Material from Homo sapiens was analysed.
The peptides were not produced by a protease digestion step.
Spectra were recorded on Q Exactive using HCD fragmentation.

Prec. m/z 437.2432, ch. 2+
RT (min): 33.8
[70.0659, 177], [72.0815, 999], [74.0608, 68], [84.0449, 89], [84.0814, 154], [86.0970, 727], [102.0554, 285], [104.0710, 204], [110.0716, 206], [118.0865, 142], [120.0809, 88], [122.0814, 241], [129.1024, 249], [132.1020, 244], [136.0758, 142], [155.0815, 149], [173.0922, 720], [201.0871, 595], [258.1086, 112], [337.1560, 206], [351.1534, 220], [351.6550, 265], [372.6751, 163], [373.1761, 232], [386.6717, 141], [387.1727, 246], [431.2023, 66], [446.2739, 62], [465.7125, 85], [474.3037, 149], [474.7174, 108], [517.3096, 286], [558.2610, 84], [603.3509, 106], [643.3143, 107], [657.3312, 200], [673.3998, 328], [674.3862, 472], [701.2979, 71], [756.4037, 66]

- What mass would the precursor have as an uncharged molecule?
  Mass (neutral) 872.472 Da, computed as (m/z − 1.00728) × 2.

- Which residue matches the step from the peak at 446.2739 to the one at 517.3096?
  Difference 71.0357, in line with alanine (A) (residue mass 71.0371).

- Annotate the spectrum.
  y4 (446.2739), y5 (517.3096), y7 (673.3998), b2 (201.0871), b3 (258.1086), a2 (173.0922), imm(V) (72.0815), imm(E-H2O) (84.0449), imm(L/I) (86.0970), imm(E) (102.0554)

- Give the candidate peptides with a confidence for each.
  AEGVALRSA
Probability correct: 99%

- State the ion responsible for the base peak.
  The peak at m/z 72.0815 belongs to imm(V), i.e. the immonium ion of valine.

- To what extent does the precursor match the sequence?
  Calculation gives m/z 437.2431, hence an error of +0.3 ppm.